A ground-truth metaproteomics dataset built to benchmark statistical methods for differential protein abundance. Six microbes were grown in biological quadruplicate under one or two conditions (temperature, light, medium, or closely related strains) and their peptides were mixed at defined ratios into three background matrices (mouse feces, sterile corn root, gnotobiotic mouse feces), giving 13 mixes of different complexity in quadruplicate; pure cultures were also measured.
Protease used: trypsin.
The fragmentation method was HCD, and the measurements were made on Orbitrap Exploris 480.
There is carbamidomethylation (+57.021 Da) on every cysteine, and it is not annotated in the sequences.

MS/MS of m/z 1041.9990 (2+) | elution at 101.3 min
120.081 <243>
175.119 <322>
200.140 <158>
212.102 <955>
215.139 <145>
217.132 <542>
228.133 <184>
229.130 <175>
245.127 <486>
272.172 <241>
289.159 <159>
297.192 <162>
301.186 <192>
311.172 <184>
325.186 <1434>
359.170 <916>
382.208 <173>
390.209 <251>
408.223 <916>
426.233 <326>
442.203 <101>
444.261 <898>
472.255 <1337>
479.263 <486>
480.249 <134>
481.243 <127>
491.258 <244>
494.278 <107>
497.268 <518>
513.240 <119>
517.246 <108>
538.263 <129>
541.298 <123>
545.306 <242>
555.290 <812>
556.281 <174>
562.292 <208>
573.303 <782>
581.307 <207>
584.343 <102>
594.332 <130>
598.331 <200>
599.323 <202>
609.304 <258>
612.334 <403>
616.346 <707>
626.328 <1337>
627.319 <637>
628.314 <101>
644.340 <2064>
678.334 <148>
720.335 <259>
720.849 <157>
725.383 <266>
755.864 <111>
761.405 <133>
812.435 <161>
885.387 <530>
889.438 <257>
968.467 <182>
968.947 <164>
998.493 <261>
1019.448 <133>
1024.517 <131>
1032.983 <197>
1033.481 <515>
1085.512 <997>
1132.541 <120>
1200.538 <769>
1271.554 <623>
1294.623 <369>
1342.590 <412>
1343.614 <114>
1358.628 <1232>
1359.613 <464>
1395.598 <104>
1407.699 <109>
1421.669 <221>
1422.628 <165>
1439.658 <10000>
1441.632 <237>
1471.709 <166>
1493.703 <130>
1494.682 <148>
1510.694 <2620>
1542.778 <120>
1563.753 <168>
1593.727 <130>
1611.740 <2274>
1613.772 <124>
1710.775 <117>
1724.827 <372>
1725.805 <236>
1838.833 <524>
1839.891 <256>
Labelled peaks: 175.119 is y1+; 289.159 is y2+; 390.209 is y3+; 491.258 is y4+; 562.292 is y5+; 885.387 is y7+; 1200.538 is y10+; 1271.554 is y11+; 1342.590 is y12+; 1439.658 is y13+; 720.335 is y13++; 1510.694 is y14+; 1611.740 is y15+; 1724.827 is y16+; 968.467 is y18++; 245.127 is b2+; 359.170 is b3+; 472.255 is b4+; 573.303 is b5+; 644.340 is b6+; 812.435 is b8+; 998.493 is b10+; 1085.512 is b11+; 1358.628 is b13+; 1421.669 is y13-H2O+; 1422.628 is y13-NH3+; 1593.727 is y15-H2O+; 555.290 is b5-H2O+; 556.281 is b5-NH3+; 626.328 is b6-H2O+; 627.319 is b6-NH3+; 217.132 is a2+; 444.261 is a4+; 545.306 is a5+; 616.346 is a6+; 1032.983 is prec-H2O++; 1033.481 is prec-NH3++; 200.140 is internal NL-CO; 212.102 is internal PN; 215.139 is internal LT; 228.133 is internal NL; 311.172 is internal APAA; 325.186 is internal PNL; 426.233 is internal PNLT; 497.268 is internal PNLTA; 120.081 is imm. F
Sequences that fit: {"FPNLTAPAADSICYATTNR": "firm"}
Modifications: only the fixed ones; Calculated monoisotopic mass: 2081.9840 Da; Mass error: -0.3 ppm; Share of listed intensity explained: 79%; Bonds covered: 18 of 18; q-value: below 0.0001